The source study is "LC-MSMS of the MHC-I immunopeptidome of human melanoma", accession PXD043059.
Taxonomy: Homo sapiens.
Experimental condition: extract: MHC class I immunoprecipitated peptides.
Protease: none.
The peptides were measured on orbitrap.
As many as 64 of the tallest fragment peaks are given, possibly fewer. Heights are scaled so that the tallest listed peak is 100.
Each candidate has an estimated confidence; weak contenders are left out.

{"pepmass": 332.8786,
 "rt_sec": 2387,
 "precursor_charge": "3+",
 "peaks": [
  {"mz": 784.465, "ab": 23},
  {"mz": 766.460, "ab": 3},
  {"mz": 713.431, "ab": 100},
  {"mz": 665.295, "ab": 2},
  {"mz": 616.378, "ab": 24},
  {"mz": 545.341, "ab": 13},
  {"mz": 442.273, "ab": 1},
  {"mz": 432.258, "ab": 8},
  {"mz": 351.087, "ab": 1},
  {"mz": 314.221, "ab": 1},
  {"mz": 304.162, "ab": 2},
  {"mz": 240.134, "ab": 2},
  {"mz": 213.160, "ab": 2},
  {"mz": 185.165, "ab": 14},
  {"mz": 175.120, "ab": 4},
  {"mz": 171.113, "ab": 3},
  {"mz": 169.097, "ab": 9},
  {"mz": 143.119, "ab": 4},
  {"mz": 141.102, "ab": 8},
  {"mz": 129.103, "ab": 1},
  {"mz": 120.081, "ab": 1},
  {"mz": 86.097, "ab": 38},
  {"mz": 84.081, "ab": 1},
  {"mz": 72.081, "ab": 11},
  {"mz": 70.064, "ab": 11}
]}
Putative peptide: LVAPAIKER
Confidence: 0.99
Mods: none | Molecular formula: C45H81N13O12 | Calculated mass: 995.6128 Da | Mass error: +1.2 ppm | Backbone bonds with an ion: 8 of 8 | Protein's organism: Homo sapiens | Measured neutral mass: 995.614 Da | Order not fixed by the main ion series: none
Peak identities:
  713.431 y(6)
  86.097 imm(L/I)
  616.378 y(5)
  784.465 y(7)
  185.165 a(2)
  545.341 y(4)
  70.064 imm(P)
  72.081 imm(V)
  169.097 int AP
  432.258 y(3)
  141.102 int AP-CO
  143.119 int VA-CO
  175.120 y(1)
  766.460 y(7)-H2O
  171.113 int VA
  240.134 int APA
  213.160 b(2)
  304.162 y(2)
  84.081 imm(K-NH3)
  442.273 y(8) 2+